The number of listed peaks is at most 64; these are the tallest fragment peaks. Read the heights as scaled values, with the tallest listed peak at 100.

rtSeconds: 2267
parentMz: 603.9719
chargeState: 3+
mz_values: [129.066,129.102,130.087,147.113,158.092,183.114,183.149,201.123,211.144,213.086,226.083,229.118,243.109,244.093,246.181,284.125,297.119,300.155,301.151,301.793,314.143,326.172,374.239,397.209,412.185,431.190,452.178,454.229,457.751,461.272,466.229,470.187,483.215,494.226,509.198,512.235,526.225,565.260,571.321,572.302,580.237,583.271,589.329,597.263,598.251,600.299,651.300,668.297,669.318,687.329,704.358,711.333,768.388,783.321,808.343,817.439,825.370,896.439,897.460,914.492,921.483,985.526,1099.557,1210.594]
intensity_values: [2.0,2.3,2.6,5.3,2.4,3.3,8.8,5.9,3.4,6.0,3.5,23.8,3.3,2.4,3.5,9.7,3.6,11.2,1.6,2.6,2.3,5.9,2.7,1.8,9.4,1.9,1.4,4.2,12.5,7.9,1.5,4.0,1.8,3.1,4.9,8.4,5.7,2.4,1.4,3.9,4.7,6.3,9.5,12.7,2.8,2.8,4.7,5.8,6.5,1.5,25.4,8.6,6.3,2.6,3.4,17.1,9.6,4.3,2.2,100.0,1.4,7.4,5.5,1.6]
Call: IDAPDAQNAPLDQSQVK
Match probability: 99%
Molecular formula: C76H124N22O29
Error: +1.9 ppm
Intensity explained: 83%
Protein: Uncharacterized protein (SMACR_07182, A0A8S8ZNW8)
Organism: Sordaria macrospora
Precursor neutral mass: 1808.894 Da
Residues whose order the peaks leave open: I1-D2
Labelled peaks: 129.102 (y1-H2O+); 130.087 (y1-NH3+); 147.113 (y1+); 183.149 (int. PL-CO); 201.123 (a2+); 211.144 (int. PL); 213.086 (int. PD); 229.118 (b2+); 243.109 (int. QN); 244.093 (int. DQ); 246.181 (y2+); 284.125 (int. DAP); 300.155 (b3+); 314.143 (int. AQN); 326.172 (int. PLD); 374.239 (y3+); 397.209 (b4+); 412.185 (int. PDAQ); 454.229 (int. PLDQ); 457.751 (y8++); 461.272 (y4+); 494.226 (b5-H2O+); 512.235 (b5+); 526.225 (int. PDAQN); 565.260 (b6-H2O+); 571.321 (y5-H2O+); 572.302 (y5-NH3+); 583.271 (b6+); 589.329 (y5+); 597.263 (int. PDAQNA); 669.318 (int. PLDQSQ); 687.329 (y6-NH3+); 704.358 (y6+); 711.333 (b7+); 808.343 (b8-NH3+); 817.439 (y7+); 825.370 (b8+); 897.460 (y8-NH3+); 914.492 (y8+); 985.526 (y9+); 1210.594 (y11-NH3+)

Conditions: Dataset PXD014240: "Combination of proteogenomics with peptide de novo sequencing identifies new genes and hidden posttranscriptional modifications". Sample origin: Sordaria macrospora. Peptides were produced with trypsin as the protease.